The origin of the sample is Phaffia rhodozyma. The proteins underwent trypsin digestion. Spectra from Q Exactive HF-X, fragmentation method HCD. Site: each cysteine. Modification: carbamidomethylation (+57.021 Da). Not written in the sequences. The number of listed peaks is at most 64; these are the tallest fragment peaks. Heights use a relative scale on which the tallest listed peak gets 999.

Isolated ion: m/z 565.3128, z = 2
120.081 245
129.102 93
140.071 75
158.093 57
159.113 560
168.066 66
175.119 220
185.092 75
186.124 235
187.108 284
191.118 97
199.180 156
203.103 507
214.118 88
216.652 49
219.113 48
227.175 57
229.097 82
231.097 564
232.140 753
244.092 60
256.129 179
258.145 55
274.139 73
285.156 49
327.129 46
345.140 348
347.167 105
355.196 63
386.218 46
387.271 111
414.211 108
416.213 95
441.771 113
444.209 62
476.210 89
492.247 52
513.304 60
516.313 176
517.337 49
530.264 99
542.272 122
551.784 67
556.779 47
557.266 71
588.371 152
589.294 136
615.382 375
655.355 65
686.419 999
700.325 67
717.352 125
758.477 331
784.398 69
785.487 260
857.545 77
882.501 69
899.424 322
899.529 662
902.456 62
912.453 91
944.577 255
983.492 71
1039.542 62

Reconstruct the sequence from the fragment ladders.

Converting the precursor at m/z 565.3128 (2+) to neutral mass gives 1128.611 Da.

y ladder from the C-terminus, baseline water + proton = 19.018:
y1 175.119: +156.101 = R
y3 387.271: +212.152 = possibly L/I + V (order not shown)
y4 516.313: +129.042 = E
y5 615.382: +99.069 = V
y6 686.419: +71.037 = A
y7 785.487: +99.068 = V
y8 899.529: +114.042 = N
From: last y ion; to: whole peptide (MH+); difference: 230.09 = possibly E + T, or M + V (order not shown)

b ladder from the N-terminus, baseline proton = 1.007:
b2 231.097: +230.090 = possibly E + T, or M + V (order not shown)
b3 345.140: +114.043 = N
b4 444.209: +99.069 = V

Partial sequence: (230.090 Da)NVAVE(212.152 Da)R.

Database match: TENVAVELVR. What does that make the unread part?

TE weighs 230.090, for the gap of 230.090.
LV weighs 212.152, for the gap of 212.152.
Whole peptide: calculated 1128.614 Da, measured 1128.611.

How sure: almost certain
Peak labels: 175.119 y1, 387.271 y3, 516.313 y4, 615.382 y5, 686.419 y6, 785.487 y7, 899.529 y8, 231.097 b2, 345.140 b3, 444.209 b4, 158.093 y1-NH3, 882.501 y8-NH3, 327.129 b3-H2O, 203.103 a2, 416.213 a4, 186.124 internal-NV-CO, 214.118 internal-NV, 244.092 internal-EN, 285.156 internal-NVA
Looks chimeric with: SVSVAVATAVVK/2 at m/z 565.84, with 187.108 b2, 274.139 b3, 517.337 y5, 588.371 y6, 758.477 y8, 857.545 y9, 944.577 y10